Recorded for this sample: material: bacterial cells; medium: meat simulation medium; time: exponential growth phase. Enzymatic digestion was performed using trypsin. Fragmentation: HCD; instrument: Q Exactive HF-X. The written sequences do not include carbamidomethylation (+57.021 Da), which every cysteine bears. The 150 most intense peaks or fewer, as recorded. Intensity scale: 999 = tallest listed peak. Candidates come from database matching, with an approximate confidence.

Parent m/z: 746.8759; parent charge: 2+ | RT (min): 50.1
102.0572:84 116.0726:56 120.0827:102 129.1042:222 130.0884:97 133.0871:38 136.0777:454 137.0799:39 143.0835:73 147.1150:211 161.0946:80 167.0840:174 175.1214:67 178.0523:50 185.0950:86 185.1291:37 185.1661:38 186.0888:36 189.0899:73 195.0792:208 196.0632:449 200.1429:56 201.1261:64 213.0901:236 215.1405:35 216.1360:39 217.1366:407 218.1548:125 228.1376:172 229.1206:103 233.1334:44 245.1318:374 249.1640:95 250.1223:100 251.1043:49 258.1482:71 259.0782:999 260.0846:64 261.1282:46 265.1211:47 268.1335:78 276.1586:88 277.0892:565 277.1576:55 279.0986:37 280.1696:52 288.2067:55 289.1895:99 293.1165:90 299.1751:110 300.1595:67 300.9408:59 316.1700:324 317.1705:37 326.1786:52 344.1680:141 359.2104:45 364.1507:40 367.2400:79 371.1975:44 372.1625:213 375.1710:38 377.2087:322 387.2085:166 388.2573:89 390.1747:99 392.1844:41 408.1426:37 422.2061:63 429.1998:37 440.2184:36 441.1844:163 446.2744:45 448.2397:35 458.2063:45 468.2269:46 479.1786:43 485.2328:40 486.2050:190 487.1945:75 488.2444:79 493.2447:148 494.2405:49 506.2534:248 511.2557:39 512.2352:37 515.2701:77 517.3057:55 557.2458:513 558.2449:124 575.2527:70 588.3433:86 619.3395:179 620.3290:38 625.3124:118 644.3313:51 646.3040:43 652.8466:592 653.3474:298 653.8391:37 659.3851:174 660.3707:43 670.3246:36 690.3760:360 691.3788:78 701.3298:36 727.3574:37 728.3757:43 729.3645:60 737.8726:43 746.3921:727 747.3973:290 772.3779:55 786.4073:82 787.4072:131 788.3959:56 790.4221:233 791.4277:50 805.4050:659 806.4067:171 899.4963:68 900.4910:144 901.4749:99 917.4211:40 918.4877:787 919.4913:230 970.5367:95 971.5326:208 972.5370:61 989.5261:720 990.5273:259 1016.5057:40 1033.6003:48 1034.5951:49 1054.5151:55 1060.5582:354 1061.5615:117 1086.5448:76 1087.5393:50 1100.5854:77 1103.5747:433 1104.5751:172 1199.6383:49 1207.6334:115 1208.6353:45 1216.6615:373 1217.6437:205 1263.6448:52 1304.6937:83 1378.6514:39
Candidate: EM(+15.99)LNALDALETEK
Assignment confidence: very high
PTMs: oxidation on M2; Molecular formula: C62H105N15O25S; Monoisotopic mass: 1491.7127 Da; Precursor error: +16.4 ppm
Peak annotations: a1 at 102.06, y1-H2O at 129.10, y1-NH3 at 130.09, y1 at 147.12, internal AL at 185.13, internal NA at 186.09, internal LN-CO at 200.14, internal LD-CO at 201.13, b2-CH4SO at 213.09, internal LN at 228.14, internal LD at 229.12, internal M(+15.99)L-CO at 233.13, y2-H2O at 258.15, b2-H2O at 259.08, b2-H2O isotope at 260.08, internal M(+15.99)L at 261.13, y2 at 276.16, b2 at 277.09, internal LNA at 299.18, internal ALD at 300.16, internal ALDA at 371.20, b3-H2O at 372.16, y3 at 377.21, b3 at 390.17, b4-CH4SO at 440.22, b4-H2O at 486.21, b4-NH3 at 487.19, y4-H2O at 488.24, y4 at 506.25, b5-CH4SO at 511.26, b5-H2O at 557.25, b5-H2O isotope at 558.24, b5 at 575.25, y5 at 619.34, y6 at 690.38, y6 isotope at 691.38, precursor-H2O++ at 737.87, y7 at 805.41, y7 isotope at 806.41, y8 at 918.49, y8 isotope at 919.49, y9 at 989.53, y9 isotope at 990.53, y10-NH3 at 1086.54, y10-NH3 isotope at 1087.54, y10 at 1103.57, y10 isotope at 1104.58, y11-NH3 at 1199.64, y11 at 1216.66